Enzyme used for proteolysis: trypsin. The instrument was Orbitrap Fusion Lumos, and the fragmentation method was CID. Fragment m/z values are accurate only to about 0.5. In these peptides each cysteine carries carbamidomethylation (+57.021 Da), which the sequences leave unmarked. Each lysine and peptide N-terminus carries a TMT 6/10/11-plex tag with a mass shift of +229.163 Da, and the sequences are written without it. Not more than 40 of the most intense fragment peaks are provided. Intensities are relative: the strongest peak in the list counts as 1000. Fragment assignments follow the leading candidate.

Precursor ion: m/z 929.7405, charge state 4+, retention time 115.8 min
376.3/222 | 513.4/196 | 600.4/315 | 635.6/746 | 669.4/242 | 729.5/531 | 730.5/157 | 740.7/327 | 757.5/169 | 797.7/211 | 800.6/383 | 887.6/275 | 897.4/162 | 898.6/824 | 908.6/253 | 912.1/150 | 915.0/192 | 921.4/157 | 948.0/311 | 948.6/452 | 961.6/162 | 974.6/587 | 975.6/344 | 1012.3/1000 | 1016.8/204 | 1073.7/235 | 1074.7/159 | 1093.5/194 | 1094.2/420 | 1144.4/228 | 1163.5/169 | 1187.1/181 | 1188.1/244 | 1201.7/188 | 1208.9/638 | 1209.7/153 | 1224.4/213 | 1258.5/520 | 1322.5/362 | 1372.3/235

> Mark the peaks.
{"376.3": "y1 +K", "513.4": "y2 +H", "600.4": "y3 +S", "729.5": "y4 +E", "800.6": "y5 +A", "887.6": "y6 +S", "974.6": "y7 +S", "1073.7": "y8 +V", "1201.7": "y9 +Q", "1224.4": "y20++", "1016.8": "y23+++ +NKE", "669.4": "b4", "635.6": "b7++ +NKE", "740.7": "b9++ +PL", "797.7": "b10++ +N", "898.6": "b12++ +SD", "948.0": "b13++ +V", "1012.3": "b14++ +Q", "1144.4": "b16++ +YT", "1208.9": "b17++ +E", "1258.5": "b18++ +V", "1322.5": "b19++ +Q", "730.5": "y4 isotope", "975.6": "y7 isotope", "1074.7": "y8 isotope"}

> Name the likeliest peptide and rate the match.
PINDNKEPLNSDVQYTEVQVSSAESHK
Assignment confidence: 0.99
Also possible: none found

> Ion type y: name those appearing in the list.
y1, y2, y3, y4, y5, y6, y7, y8, y9, y20 and y23.

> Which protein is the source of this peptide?
Platelet endothelial cell adhesion molecule (PECAM1, P16284), residues 676 to 702.

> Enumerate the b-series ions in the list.
b4, b7, b9, b10, b12, b13, b14, b16, b17, b18 and b19.